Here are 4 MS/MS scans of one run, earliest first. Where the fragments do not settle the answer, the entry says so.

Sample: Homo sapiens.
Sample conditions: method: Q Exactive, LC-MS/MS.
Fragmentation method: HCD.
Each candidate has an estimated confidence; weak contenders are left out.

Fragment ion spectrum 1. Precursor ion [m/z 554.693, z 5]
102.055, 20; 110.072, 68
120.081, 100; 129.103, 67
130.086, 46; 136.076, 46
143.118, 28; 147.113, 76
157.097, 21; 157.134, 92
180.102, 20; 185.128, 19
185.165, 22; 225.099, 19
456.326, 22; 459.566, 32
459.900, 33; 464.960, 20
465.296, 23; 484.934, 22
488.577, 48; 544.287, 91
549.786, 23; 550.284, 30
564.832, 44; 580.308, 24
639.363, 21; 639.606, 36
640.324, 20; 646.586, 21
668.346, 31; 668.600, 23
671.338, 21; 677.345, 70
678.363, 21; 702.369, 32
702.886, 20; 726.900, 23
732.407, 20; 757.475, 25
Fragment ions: 102.055 is imm(E), 110.072 is imm(H), 129.103 is y1-H2O+, 130.086 is y1-NH3+, 143.118 is a2+, 147.113 is y1+, 459.900 is y13+++, 580.308 is y11++, 732.407 is b14++, 757.475 is y7+
Potential peptides:
1. VAQHLGESTVRTIAM(+15.99)DGTEGLVRGQK, probability 0.60
2. other, probability 0.40

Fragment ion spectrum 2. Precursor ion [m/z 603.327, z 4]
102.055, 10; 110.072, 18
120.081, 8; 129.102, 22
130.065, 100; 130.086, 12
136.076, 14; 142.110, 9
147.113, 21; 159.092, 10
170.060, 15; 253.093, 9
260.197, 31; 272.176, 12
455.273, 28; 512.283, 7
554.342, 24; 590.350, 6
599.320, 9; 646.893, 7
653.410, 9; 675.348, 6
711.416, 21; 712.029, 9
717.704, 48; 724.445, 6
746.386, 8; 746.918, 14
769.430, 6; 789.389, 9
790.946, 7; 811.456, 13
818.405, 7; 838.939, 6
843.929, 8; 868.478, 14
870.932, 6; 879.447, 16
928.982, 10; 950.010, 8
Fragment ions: 102.055 is imm(E), 110.072 is imm(H), 120.081 is b2-NH3++, 129.102 is y1-H2O+, 130.086 is y1-NH3+, 136.076 is imm(Y), 147.113 is y1+, 253.093 is int. HD, 260.197 is y2+, 455.273 is b4+, 512.283 is y4+, 554.342 is b5+, 590.350 is b11++, 646.893 is b12++, 653.410 is b6+, 675.348 is y5+, 711.416 is b13++, 717.704 is b19+++, 724.445 is b7+, 789.389 is y6+, 811.456 is b15++, 843.929 is y14++, 868.478 is b16++, 870.932 is y15-NH3++, 879.447 is y15++, 928.982 is y16++, 950.010 is b17++
Potential peptides:
1. RVQAVVAVARELEAENYHDIK, probability 0.99
Monoisotopic mass: 2409.2765 Da
Share of listed intensity explained: 65%
Protein match: Spectrin beta chain, non-erythrocytic 1 (SPTBN1, Q01082)
Organism: Homo sapiens

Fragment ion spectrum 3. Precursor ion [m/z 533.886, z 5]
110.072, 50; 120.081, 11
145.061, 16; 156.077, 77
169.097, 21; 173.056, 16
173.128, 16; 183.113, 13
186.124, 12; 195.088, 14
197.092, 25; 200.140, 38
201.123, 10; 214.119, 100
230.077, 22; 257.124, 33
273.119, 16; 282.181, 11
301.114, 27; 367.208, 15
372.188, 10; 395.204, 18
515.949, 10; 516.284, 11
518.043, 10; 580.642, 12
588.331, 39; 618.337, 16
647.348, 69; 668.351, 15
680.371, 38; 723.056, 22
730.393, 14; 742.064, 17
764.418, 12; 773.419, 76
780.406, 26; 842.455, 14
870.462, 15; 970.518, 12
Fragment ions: 110.072 is imm(H), 145.061 is int. SG, 156.077 is y1+, 173.056 is int. N(+0.98)G, 173.128 is int. SL-CO, 183.113 is int. SL-H2O, 186.124 is a2+, 195.088 is int. GH, 197.092 is b2-NH3+, 201.123 is int. SL, 214.119 is b2+, 230.077 is int. N(+0.98)GG, 257.124 is y2+, 301.114 is int. N(+0.98)GGA, 395.204 is int. SLGH, 515.949 is y15+++, 516.284 is y15+++ 13C, 580.642 is y17+++, 618.337 is y18+++, 647.348 is y19+++, 668.351 is y13++, 680.371 is y20+++, 723.056 is y22+++, 742.064 is y23+++, 764.418 is y15-H2O++, 773.419 is y15++, 780.406 is y24+++, 870.462 is y17++, 970.518 is y19++
Potential peptides:
1. VNIN(+0.98)GGAVSLGHPIGMSGARIVGHLTH, probability 0.90
Monoisotopic mass: 2664.3918 Da
Share of listed intensity explained: 80%
Protein match: Acetyl-CoA acetyltransferase, mitochondrial (ACAT1, P24752)
Organism: Homo sapiens

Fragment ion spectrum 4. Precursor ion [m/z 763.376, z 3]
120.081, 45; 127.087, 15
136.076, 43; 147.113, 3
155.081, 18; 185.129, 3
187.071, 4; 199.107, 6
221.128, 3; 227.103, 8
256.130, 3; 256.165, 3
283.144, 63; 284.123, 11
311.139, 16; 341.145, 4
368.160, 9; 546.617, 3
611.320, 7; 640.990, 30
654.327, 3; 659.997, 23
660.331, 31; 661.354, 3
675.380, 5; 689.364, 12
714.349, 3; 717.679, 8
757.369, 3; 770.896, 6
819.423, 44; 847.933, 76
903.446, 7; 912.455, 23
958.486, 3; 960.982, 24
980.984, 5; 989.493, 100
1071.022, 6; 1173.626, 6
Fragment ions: 120.081 is imm(F), 127.087 is int. GP-CO, 136.076 is imm(Y), 155.081 is int. GP, 185.129 is int. LA, 187.071 is int. EG, 199.107 is int. PE-CO, 227.103 is int. PE, 283.144 is a2+, 284.123 is int. GPE, 311.139 is b2+, 341.145 is int. GPEG, 368.160 is b3+, 611.320 is y12++, 640.990 is y19+++, 659.997 is y20+++, 660.331 is y20+++ 13C, 675.380 is y7+, 689.364 is y14++, 714.349 is y21+++, 757.369 is prec-H2O+++, 770.896 is y15++, 819.423 is y16++, 847.933 is y17++, 903.446 is y18-H2O++, 912.455 is y18++, 960.982 is y19++, 980.984 is y20-NH3++, 989.493 is y20++, 1071.022 is y21++
Potential peptides:
1. FYGPEGPYGVFAGRDASRGLAT, probability 0.90
Monoisotopic mass: 2287.1022 Da
Share of listed intensity explained: 94%
Protein match: Membrane-associated progesterone receptor component 1 (PGRMC1, O00264)
Organism: Homo sapiens